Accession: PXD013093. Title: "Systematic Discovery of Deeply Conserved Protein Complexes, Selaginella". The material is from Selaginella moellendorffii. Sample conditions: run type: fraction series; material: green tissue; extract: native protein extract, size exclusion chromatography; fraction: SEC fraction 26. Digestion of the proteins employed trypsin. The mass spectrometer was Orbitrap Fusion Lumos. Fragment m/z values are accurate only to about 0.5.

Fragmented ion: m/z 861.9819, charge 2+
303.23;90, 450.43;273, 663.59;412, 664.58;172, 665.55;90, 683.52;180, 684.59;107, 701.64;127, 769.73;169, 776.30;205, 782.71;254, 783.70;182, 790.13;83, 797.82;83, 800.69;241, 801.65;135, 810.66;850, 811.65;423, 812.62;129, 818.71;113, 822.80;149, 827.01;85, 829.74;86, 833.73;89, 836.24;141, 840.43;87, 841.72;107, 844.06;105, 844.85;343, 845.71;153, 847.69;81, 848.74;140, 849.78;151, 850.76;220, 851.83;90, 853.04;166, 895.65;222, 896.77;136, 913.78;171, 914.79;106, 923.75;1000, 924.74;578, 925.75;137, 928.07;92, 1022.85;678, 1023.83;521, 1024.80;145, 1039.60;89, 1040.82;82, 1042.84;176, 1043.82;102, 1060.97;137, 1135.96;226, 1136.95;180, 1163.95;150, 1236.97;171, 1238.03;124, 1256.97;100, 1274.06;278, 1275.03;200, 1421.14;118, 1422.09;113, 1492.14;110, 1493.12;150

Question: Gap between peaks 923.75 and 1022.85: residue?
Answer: With a residue mass of 99.07, valine (V) matches the gap of 99.10.

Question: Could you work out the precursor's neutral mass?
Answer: 1721.949 Da, where the mass equals 2 times (m/z − 1.00728).

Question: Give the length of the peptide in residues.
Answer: Peptide length = 16 residues.

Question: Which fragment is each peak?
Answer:
| m/z | ion |
|---|---|
| 450.43 | y4 |
| 663.59 | y6 |
| 664.58 | y6+i |
| 701.64 | b7 |
| 782.71 | b8-H2O |
| 800.69 | b8 |
| 801.65 | b8+i |
| 810.66 | y7 |
| 811.65 | y7+i |
| 895.65 | b9-H2O |
| 913.78 | b9 |
| 914.79 | b9+i |
| 923.75 | y8 |
| 924.74 | y8+i |
| 1022.85 | y9 |
| 1023.83 | y9+i |
| 1042.84 | b10-H2O |
| 1135.96 | y10 |
| 1136.95 | y10+i |
| 1236.97 | y11 |
| 1238.03 | y11+i |
| 1256.97 | b12-NH3 |
| 1274.06 | b12 |
| 1275.03 | b12+i |
| 1421.14 | b13 |
| 1422.09 | b13+i |
| 1492.14 | b14 |

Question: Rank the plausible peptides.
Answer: ASLSQTLVLFNVFAGR
Confidence: 0.99
Competing matches: nothing close

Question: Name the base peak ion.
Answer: The m/z 923.75 peak is y8, meaning the last 8 residues (LFNVFAGR), charge 1+.

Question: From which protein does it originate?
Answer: BAHD family acyltransferase (BAHDb3-1, D8S5Y1), residues 70 to 85 (shared; other genes: 1).

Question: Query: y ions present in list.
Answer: y4, y6, y7, y8, y9, y10 and y11.